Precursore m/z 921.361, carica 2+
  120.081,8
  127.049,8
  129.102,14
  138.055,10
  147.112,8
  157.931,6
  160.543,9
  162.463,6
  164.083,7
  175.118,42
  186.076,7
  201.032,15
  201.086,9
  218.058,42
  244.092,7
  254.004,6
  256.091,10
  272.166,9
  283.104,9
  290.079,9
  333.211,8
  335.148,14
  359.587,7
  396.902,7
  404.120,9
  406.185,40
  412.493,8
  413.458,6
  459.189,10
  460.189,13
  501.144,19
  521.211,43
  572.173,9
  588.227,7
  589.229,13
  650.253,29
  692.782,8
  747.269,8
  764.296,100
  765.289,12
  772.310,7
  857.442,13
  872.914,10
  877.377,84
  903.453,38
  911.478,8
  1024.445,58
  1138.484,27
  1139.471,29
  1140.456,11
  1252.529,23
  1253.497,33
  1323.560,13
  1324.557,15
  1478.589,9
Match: GC(cam)EGN(deam)ANNFLNEDAC(cam)R [0.50]; alternatively GC(cam)EGNANN(deam)FLNEDAC(cam)R [0.30]; alternatively GC(cam)EGNAN(deam)NFLNEDAC(cam)R [0.15]
The site of the modification is ambiguous.
Taxon: Homo sapiens
Neutral mass: 1840.707 Da
Fragment assignments (top candidate):
175.118 → y1
335.148 → y2
406.185 → y3
521.211 → y4
650.253 → y5
764.296 → y6
877.377 → y7
1024.445 → y8
1138.484 → y9
1252.529 → y10
1323.560 → y11
218.058 → b2
404.120 → b4
747.269 → y6-NH3
1478.589 → y13-NH3
572.173 → b6-H2O
244.092 → int NE
290.079 → int C(cam)E
120.081 → Imm-F
1324.557 → y11 M+1

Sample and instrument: The material is from Homo sapiens. Sample conditions: material: ejaculated spermatozoa. Digested with trypsin. Precursors were fragmented using HCD.